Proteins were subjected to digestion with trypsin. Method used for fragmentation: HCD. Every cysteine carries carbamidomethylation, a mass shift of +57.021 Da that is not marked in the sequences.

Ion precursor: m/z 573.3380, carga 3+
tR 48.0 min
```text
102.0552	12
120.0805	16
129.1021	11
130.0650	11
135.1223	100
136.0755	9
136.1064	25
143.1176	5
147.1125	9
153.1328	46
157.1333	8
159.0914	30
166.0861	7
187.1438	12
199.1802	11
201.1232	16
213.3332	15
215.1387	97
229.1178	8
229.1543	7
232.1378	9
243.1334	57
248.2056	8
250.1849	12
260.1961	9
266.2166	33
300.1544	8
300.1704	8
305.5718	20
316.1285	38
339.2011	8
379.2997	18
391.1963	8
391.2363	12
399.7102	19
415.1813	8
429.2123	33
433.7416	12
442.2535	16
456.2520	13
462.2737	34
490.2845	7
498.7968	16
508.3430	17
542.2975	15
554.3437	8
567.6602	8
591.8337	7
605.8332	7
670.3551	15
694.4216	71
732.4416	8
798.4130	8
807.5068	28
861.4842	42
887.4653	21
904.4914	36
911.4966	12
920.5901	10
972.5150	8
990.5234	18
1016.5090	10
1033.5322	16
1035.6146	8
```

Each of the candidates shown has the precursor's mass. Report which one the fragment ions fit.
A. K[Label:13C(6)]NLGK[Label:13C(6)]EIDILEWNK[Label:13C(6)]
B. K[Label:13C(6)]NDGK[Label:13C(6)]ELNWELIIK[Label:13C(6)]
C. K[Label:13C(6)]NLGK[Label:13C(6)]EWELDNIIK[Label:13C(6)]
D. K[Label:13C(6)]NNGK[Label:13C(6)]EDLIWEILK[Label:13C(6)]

D (K[Label:13C(6)]NNGK[Label:13C(6)]EDLIWEILK[Label:13C(6)]).

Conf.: firm, 99%
Ions assigned:
102.0552	imm(E)
135.1223	y1-18
136.1064	y1-17
153.1328	y1
159.0914	imm(W)
232.1378	b2-17
248.2056	y2-18
266.2166	y2
339.2011	y5-17^2
379.2997	y3
391.1963	b7-17^2
399.7102	b7^2
429.2123	int(IWE)
456.2520	b8^2
508.3430	y4
542.2975	int(LIWE)
554.3437	b5
567.6602	parent-17^3
605.8332	b10^2
670.3551	b11^2
694.4216	y5
798.4130	b7
807.5068	y6
911.4966	b8
920.5901	y7
1035.6146	y8